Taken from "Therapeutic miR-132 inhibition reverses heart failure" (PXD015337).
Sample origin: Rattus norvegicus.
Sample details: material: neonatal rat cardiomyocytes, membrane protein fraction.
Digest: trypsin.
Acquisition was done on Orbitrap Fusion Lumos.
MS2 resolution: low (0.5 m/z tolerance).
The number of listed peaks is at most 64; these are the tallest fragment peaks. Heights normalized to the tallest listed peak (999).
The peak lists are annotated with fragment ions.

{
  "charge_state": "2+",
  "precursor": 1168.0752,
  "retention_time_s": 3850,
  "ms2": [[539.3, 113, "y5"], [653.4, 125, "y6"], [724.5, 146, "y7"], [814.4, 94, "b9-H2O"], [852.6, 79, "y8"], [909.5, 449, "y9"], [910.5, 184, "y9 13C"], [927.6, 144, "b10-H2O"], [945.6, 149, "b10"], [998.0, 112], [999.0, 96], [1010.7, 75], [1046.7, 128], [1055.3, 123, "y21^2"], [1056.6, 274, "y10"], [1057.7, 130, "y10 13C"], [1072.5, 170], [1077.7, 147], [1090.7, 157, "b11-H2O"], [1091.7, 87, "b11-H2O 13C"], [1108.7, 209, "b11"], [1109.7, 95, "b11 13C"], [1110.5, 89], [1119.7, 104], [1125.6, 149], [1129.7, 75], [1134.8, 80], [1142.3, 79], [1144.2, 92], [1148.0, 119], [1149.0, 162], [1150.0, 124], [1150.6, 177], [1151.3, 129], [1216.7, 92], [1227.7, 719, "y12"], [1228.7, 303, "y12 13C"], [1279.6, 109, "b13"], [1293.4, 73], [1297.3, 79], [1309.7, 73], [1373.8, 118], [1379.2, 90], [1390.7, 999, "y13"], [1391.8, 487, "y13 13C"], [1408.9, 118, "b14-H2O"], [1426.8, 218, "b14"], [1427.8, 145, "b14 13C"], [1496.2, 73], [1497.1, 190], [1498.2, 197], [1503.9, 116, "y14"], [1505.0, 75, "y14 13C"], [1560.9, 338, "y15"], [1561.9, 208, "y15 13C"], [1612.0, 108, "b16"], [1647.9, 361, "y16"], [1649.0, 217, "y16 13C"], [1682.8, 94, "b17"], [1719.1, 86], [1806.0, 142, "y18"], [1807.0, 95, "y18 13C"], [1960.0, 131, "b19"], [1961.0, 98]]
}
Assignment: IIMTASASGIYGNFGQANYSAAK 99%
Formula: C103H159N27O33S | Error: +1.9 ppm | Share of listed intensity explained: 70% | Organism: Rattus norvegicus | Order taken from the database: M3-A5, S6-A7, G12-N13, S20-K23